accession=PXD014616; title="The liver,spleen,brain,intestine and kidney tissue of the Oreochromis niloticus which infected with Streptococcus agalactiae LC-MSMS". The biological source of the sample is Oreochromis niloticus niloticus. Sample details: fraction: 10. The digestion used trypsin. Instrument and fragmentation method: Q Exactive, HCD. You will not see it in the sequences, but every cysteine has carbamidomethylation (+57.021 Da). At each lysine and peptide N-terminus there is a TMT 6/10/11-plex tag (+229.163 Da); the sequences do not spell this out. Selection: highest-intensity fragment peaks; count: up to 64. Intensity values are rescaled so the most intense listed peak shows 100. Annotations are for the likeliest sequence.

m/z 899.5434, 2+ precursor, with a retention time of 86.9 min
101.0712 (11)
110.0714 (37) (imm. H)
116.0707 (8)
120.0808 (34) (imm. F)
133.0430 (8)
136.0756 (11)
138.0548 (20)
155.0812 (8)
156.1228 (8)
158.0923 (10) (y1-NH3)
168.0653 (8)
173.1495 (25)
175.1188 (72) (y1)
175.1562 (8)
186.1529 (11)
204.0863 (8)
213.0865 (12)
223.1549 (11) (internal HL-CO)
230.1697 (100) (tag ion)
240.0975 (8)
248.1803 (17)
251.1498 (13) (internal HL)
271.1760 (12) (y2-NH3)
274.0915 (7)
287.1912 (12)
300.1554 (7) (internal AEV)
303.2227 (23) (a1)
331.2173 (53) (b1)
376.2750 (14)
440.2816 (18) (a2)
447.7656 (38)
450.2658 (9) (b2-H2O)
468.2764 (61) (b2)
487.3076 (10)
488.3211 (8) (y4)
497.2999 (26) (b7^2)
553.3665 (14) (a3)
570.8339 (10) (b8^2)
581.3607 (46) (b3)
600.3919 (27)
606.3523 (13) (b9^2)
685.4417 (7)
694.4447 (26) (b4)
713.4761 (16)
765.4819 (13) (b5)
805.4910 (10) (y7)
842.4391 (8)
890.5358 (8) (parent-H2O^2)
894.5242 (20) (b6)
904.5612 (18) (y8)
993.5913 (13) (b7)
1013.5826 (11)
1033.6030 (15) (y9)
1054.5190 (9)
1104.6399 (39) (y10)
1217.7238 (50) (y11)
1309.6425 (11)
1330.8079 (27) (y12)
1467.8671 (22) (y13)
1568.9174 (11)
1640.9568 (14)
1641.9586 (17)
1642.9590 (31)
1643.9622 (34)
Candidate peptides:
1) THLLAEVFAVSLLR (99%)
PTMs: only the fixed ones
Molecular formula: C81[13C]4H141N20[15N]O21
Matched intensity: 65%
Cleavages seen: 11 of 13
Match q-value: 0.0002
Stretches of unproven order: S11-L13